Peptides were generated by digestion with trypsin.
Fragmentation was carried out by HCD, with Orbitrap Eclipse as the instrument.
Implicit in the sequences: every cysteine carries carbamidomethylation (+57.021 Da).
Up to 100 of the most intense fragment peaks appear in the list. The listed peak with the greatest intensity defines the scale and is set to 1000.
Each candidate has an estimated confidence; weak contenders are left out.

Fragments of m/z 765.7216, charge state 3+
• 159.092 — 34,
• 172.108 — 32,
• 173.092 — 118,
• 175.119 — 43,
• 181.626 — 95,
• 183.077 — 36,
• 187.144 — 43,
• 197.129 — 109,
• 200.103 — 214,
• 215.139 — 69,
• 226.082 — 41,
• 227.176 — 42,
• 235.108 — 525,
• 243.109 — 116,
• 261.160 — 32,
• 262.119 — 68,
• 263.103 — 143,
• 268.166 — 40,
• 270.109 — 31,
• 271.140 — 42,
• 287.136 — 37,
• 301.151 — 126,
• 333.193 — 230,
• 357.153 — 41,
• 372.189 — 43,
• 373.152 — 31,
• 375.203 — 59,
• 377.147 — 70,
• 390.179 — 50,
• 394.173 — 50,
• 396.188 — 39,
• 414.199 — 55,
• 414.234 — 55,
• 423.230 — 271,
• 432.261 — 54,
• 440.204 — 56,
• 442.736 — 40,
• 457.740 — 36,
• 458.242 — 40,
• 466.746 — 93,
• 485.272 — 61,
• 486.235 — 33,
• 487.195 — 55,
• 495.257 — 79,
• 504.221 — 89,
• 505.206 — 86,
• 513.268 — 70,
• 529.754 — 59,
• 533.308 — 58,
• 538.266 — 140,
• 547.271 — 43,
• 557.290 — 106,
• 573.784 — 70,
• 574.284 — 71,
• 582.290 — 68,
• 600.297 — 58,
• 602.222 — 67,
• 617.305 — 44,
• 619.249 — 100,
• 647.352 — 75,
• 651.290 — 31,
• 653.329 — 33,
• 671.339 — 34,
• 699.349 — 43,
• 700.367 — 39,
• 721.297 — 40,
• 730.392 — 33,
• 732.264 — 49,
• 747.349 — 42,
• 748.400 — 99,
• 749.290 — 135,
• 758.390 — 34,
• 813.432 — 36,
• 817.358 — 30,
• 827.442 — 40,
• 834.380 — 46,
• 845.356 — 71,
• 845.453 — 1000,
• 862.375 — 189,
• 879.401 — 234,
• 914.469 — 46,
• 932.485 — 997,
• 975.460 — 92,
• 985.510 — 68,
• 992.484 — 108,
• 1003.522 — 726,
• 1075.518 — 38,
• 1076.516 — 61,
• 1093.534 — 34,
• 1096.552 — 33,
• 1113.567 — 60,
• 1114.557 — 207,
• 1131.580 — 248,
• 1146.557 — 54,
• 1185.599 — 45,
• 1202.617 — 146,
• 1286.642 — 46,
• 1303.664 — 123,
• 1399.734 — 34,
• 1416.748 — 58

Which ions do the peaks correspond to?
y2 +WK	333.193
y3 +V	432.261
y4 +T	533.308
y5 +N	647.352
y6 +T	748.400
y7 +P	845.453
y7(2+)	423.230
y8 +S	932.485
y8(2+)	466.746
y9 +A	1003.522
y10 +Q	1131.580
y11 +A	1202.617
y12 +T	1303.664
y13 +L	1416.748
b2 +DF	263.103
b3 +N	377.147
b4 +Q	505.206
b5 +N	619.249
b7 +FI	879.401
b8 +L	992.484
b9 +T	1093.534
y6-H2O	730.392
y7-H2O	827.442
y8-H2O	914.469
y8-H2O(2+)	457.740
y9-H2O	985.510
y10-H2O	1113.567
y10-NH3	1114.557
y10-H2O(2+)	557.290
y11-NH3	1185.599
y12-NH3	1286.642
y13-NH3	1399.734
y13-NH3(2+)	700.367
b4-H2O	487.195
b5-NH3	602.222
b6-NH3	749.290
b7-NH3	862.375
b8-NH3	975.460
b9-H2O	1075.518
b9-NH3	1076.516
b10-H2O	1146.557
a2	235.108
internal-AQ-CO	172.108
internal-TA	173.092
internal-LT-CO	187.144
internal-LT-H2O	197.129
internal-AQ	200.103
internal-LT	215.139
internal-IL	227.176
internal-NQ	243.109
internal-FI	261.160
internal-FN	262.119
internal-AQA	271.140
internal-QAS	287.136
internal-TAQ	301.151
internal-NQN	357.153
internal-TAQA	372.189
internal-NFI	375.203
internal-FNQ	390.179
internal-PTNT	414.199
internal-LTAQ	414.234
internal-FNQN	504.221
internal-PTNTV	513.268
internal-PTNTVW	699.349
imm. W	159.092
y8-H2O(2+) 13C	458.242

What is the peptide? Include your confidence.
DFNQNFILTAQASPTNTVWK
ID confidence: confident

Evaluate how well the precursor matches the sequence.
Error in ppm: +4.3 (calculated m/z 765.7183).

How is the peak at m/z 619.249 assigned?
m/z: 619.249 | Ion: b5 | Description: the first 5 residues (DFNQN), charge 1+